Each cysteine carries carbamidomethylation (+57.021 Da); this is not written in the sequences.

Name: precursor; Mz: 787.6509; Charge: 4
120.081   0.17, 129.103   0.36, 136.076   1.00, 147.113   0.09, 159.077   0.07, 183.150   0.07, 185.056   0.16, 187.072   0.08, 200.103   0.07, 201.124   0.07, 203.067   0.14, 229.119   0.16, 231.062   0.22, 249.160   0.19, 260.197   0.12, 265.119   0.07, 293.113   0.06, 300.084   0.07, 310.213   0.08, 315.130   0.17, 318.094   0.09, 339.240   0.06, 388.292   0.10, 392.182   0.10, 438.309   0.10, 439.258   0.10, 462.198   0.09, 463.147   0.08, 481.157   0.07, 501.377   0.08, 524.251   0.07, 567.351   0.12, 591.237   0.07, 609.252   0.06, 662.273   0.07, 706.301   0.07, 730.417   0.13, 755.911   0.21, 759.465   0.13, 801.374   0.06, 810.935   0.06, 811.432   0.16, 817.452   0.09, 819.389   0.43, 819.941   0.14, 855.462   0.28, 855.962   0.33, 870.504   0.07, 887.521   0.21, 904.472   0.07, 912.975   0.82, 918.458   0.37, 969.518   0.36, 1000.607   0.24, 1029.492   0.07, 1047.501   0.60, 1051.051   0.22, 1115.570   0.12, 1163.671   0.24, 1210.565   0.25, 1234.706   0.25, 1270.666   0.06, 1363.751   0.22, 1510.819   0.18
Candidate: DDSYKPIVEYIDAQFEAYLQEELKIK, very high
Mods: none | Elemental formula: C145H219N31O47 | Matched intensity: 91% | Observed mass: 3146.574 Da | Residues whose order the peaks leave open: none
Fragment ions:
136.076,imm Y
912.975,y15²⁺
1047.501,b9
819.389,b7
918.458,b8
969.518,y16²⁺
129.103,y1-H2O
855.962,y14²⁺ M+1
855.462,y14²⁺
1234.706,y10
1210.565,b10
1163.671,y9
1000.607,y8
231.062,b2
1051.051,y17²⁺
1363.751,y11
755.911,y12²⁺
887.521,y7
1510.819,y12
120.081,imm F
315.130,int(DAQ)
229.119,int(VE)
811.432,y13-NH3²⁺
203.067,a2
819.941,y13²⁺
759.465,y6
1115.570,y18²⁺
260.197,y2
392.182,int(VEY)
388.292,y3
438.309,int(KPIV)
439.258,int(PIVE)
318.094,b3
462.198,int(DAQF)
147.113,y1
463.147,b4-H2O
501.377,y4
187.072,int(DA)
310.213,int(PIV)
591.237,b5-H2O
159.077,int(DA-CO)
265.119,int(EY-CO)
200.103,int(AQ)
1029.492,b9-H2O
300.084,b3-H2O
201.124,int(VE-CO)
481.157,b4
524.251,b9²⁺
706.301,b6
801.374,b7-H2O
293.113,int(EY)
810.935,y13-H2O²⁺
339.240,int(KPI)
609.252,b5

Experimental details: The sample under study is from Homo sapiens. Proteolysis was carried out with trypsin. How were the ions fragmented? By HCD.